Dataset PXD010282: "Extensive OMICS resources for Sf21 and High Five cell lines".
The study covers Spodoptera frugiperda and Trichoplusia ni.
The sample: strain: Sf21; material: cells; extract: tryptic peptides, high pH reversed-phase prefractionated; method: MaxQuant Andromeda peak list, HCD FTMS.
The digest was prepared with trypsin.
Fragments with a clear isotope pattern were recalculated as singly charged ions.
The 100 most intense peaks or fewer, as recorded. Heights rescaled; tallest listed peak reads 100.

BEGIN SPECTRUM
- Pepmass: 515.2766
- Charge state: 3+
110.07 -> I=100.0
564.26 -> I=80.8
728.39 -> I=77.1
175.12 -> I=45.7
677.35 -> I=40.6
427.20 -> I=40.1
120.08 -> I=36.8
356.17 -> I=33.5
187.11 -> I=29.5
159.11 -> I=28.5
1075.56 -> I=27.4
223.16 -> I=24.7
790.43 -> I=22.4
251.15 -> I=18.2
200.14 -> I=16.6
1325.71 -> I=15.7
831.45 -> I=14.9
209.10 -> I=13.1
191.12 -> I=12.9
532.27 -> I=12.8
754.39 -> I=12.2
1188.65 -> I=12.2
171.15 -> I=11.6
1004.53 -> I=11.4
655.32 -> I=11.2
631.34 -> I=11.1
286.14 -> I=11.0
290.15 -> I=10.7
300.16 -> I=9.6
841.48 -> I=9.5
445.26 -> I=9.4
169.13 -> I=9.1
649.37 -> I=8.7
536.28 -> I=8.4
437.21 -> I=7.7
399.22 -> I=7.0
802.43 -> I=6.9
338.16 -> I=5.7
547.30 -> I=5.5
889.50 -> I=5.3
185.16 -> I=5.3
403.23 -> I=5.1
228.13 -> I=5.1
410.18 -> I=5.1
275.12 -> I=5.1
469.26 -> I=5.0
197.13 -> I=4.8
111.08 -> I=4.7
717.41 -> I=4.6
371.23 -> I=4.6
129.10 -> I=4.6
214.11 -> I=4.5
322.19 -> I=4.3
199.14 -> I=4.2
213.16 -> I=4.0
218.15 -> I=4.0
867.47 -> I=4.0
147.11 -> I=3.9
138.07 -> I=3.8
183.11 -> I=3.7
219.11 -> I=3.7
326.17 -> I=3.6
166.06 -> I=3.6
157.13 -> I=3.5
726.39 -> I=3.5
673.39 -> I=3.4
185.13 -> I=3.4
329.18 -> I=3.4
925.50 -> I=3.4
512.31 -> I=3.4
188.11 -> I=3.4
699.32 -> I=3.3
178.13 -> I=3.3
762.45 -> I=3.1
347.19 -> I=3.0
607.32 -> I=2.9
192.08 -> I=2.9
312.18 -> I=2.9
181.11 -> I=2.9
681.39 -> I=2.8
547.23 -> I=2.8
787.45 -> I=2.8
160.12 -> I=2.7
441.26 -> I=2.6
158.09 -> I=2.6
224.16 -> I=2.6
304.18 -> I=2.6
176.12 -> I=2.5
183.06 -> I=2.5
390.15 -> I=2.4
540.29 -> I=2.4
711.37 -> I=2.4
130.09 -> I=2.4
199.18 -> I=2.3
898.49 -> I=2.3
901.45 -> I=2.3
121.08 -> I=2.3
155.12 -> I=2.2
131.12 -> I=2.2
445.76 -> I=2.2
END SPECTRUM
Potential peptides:
* FAHIADVLLHHDR | secure
Modified residues: none; Explained intensity: 65%; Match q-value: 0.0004; Measured neutral mass: 1542.808 Da; Residues the ladder does not order: F1-A2
Ions assigned: 175.12 (y1) | 290.15 (y2) | 427.20 (y3) | 214.11 (y3++) | 564.26 (y4) | 677.35 (y5) | 790.43 (y6) | 889.50 (y7) | 445.26 (y7++) | 1004.53 (y8) | 1075.56 (y9) | 1188.65 (y10) | 1325.71 (y11) | 219.11 (b2) | 356.17 (b3) | 469.26 (b4) | 540.29 (b5) | 655.32 (b6) | 754.39 (b7) | 867.47 (b8) | 158.09 (y1-NH3) | 410.18 (y3-NH3) | 547.23 (y4-NH3) | 338.16 (b3-H2O) | 191.12 (a2) | 441.26 (a4) | 726.39 (a7) | 157.13 (internal IA-CO) | 181.11 (internal AH-CO) | 185.13 (internal IA) | 185.16 (internal VL-CO) | 209.10 (internal AH) | 213.16 (internal VL) | 223.16 (internal HI-CO) | 251.15 (internal HI) | 275.12 (internal HH) | 286.14 (internal ADV) | 300.16 (internal IAD) | 322.19 (internal AHI) | 390.15 (internal HHD) | 399.22 (internal IADV) | 437.21 (internal HIAD) | 110.07 (Imm-H) | 120.08 (Imm-F) | 111.08 (Imm-H iso1) | 121.08 (Imm-F iso1) | 176.12 (y1 iso1) | 224.16 (internal HI-CO iso1) | 445.76 (y7++ iso1)